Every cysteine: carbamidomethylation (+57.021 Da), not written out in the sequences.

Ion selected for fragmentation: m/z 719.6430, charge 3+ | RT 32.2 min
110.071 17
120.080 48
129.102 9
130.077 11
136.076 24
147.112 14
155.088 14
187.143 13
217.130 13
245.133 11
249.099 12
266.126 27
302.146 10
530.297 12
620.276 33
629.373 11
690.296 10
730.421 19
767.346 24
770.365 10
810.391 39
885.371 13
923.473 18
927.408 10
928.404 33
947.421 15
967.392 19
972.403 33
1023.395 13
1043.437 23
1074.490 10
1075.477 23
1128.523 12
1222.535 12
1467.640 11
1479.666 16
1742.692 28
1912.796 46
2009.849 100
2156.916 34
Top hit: FPGLCDYNFASDCRGSYK (prob. 99%)
PTMs: only the fixed ones
Chemical formula: C94H133N25O30S2
Precursor mass error: -0.9 ppm
Bonds covered: 11 of 17
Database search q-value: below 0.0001
Protein match: Mucin-2 (MUC2, Q02817)
Neutral mass: 2155.907 Da
Peaks accounted for: y1 (147.112); y6 (770.365); y7 (885.371); y8 (972.403); y9 (1043.437); y12 (1467.640); y14 (1742.692); y15²⁺ (928.404); y16 (1912.796); y17 (2009.849); b2 (245.133); b3 (302.146); b6 (690.296); b8 (967.392); y1-H2O (129.102); a2 (217.130); p (2156.916); imm F (120.080); imm Y (136.076)

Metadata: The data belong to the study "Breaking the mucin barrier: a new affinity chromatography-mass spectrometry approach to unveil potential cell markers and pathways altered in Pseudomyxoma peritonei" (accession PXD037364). The study covers Homo sapiens and Trypanosoma cruzi cruzi. Digestion enzyme: trypsin. The mass spectrometer used for acquisition was TripleTOF 6600.